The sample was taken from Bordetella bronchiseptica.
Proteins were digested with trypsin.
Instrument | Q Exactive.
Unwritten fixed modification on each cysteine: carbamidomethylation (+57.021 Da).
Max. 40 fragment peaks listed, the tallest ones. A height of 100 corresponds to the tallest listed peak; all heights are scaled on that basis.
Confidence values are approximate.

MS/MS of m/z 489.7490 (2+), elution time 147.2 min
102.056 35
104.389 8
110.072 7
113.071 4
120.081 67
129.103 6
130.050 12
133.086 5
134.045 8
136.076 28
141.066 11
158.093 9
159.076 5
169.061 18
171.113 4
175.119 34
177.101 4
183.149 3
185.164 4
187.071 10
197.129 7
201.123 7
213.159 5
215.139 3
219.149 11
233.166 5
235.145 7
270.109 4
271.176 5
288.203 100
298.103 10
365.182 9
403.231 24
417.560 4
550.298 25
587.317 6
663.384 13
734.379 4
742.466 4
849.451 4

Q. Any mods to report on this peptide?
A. Modifications to report: none.

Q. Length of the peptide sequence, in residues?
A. Number of residues: 8.

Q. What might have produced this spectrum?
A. EGELFDLR
Confidence: 99%

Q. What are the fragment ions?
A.
mz,ion
288.20,y2+
120.08,imm(F)
102.06,a1+
175.12,y1+
550.30,y4+
403.23,y3+
169.06,b2-H2O+
663.38,y5+
298.10,b3-H2O+
187.07,b2+
158.09,y1-NH3+
271.18,y2-NH3+
159.08,a2+
849.45,y7+

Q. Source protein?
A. S-adenosylmethionine:tRNA ribosyltransferase-isomerase (queA, Q7WMM7), residues 124 to 131.

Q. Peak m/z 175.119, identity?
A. You are looking at y1+ at m/z 175.119, which corresponds to the last residue (R), charge 1+.

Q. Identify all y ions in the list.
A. y1, y2, y3, y4, y5 and y7.

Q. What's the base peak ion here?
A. Assignment for m/z 288.203: y2+, i.e. the last 2 residues (LR), charge 1+.